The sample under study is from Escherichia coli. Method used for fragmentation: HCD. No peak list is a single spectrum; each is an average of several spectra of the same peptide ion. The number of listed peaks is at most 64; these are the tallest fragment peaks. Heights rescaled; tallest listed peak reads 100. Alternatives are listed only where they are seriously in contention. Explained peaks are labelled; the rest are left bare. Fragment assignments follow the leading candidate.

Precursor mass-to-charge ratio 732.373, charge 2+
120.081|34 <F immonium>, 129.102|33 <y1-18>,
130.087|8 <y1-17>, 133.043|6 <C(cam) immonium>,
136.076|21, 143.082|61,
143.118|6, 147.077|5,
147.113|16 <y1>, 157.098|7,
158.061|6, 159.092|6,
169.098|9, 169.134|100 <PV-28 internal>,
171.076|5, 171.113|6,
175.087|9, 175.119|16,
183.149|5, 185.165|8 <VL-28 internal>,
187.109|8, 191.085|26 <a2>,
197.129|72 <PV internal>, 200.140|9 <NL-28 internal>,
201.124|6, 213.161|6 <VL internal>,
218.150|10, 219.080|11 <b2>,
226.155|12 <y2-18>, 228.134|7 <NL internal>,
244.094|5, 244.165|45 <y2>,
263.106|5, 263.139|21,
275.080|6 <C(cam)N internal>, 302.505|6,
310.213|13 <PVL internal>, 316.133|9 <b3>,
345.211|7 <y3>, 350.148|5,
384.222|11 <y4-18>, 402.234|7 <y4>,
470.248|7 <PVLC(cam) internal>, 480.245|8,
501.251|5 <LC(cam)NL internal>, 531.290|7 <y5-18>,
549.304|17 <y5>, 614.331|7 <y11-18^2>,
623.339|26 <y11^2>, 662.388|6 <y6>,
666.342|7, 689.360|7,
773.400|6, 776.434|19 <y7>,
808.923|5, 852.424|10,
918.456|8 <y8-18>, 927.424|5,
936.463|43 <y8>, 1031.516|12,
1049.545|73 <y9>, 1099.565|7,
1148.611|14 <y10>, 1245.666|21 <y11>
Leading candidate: SMPVLC(cam)NLFGTPK
Estimated confidence: 99%
Alternatives: -
PTMs: carbamidomethylation on C6 | Monoisotopic mass: 1462.7312 Da | Explained intensity: 70% | Protein match: 3-octaprenyl-4-hydroxybenzoate carboxy-lyase (ubiD, P0AAB4) | Residues: 59-71 | Taxon: Escherichia coli